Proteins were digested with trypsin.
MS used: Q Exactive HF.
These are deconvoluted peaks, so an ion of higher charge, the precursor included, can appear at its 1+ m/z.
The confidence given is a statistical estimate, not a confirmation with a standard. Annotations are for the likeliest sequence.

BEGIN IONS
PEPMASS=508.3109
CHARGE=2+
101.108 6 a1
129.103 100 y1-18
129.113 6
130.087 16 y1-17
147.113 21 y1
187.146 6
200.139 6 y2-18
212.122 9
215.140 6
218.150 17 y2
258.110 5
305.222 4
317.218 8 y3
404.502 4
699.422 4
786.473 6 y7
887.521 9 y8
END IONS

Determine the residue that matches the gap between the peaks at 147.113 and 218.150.
The residue mass of alanine (A) is 71.037, which matches the gap of 71.037.

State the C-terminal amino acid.
The residue is lysine (K).

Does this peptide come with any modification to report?
No.

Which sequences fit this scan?
KTLEQVVAK (almost certain, 99%)

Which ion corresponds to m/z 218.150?
m/z 218.150 is y2: the last 2 residues (AK), charge 1+.